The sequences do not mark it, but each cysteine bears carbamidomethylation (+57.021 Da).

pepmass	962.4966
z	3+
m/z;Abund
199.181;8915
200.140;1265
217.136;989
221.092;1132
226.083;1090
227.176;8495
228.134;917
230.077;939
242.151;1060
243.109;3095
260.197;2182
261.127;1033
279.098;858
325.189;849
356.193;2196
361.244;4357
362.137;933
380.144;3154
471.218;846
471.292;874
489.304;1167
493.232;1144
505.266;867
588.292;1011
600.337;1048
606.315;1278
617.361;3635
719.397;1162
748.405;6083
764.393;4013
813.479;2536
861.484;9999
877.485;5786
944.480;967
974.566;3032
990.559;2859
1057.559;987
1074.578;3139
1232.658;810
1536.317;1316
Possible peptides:
1) LLYDTLQNILM[+15.9949]GYDNQIIMQQTLK (65%)
2) LLYDTLQNILMGYDNQIIM[+15.9949]QQTLK (30%)
Protein: Biotin carboxylase (SMACR_09567, A0A8S8ZG96)
Protein positions: 796-819
Taxon: Sordaria macrospora
Labelled peaks under the best match:
| m/z | ion |
|---|---|
| 199.18 | a2 |
| 200.14 | int(NI-CO) |
| 221.09 | int(GY) |
| 227.18 | b2 |
| 228.13 | int(NI) |
| 230.08 | int(DN) |
| 242.15 | int(LQ) |
| 243.11 | int(QN) |
| 260.20 | y2 |
| 261.13 | int(LM[+15.9949]) |
| 279.10 | int(YD) |
| 356.19 | int(LQN) |
| 361.24 | y3 |
| 362.14 | int(YDT-H2O) |
| 380.14 | int(YDT) |
| 471.22 | int(DNQI) |
| 471.29 | y4-H2O |
| 489.30 | y4 |
| 493.23 | int(LYDT) |
| 505.27 | b4 |
| 600.34 | y5-NH3 |
| 606.32 | b5 |
| 617.36 | y5 |
| 719.40 | b6 |
| 748.41 | y6 |
| 861.48 | y7 |
| 944.48 | b8-NH3 |
| 974.57 | y8 |
| 1057.56 | b9-NH3 |
| 1074.58 | b9 |

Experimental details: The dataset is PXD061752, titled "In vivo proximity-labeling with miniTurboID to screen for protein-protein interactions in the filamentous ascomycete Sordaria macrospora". The sample analysed here came from Sordaria macrospora. Sample details: material: mycelium, biotin affinity-enriched proteins; medium: Biomalt maize medium. The peptides come from proteins digested with trypsin. Data were collected on Q Exactive HF. Processing: isotope clusters collapsed and converted to charge 1; other peaks left as measured.